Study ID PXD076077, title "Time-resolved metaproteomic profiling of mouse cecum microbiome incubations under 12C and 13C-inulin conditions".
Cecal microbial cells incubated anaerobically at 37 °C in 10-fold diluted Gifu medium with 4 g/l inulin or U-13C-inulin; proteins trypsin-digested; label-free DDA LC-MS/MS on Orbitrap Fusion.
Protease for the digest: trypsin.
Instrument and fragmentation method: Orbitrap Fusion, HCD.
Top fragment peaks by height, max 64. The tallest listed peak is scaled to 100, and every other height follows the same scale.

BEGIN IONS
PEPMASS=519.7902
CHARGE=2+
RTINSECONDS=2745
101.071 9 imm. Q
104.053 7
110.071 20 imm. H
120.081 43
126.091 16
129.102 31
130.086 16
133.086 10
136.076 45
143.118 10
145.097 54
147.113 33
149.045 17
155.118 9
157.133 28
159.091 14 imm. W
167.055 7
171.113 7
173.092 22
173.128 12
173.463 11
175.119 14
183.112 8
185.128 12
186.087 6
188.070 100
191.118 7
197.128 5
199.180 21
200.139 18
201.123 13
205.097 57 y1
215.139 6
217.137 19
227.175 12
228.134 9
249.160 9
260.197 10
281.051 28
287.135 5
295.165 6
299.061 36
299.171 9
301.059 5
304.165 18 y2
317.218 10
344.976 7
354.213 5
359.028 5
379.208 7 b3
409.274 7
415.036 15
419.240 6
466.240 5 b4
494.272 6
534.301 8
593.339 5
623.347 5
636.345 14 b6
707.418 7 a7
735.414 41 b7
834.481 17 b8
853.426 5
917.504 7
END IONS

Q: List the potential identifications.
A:
  IQHSLGVVW (almost certain)

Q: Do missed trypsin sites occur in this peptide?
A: Zero.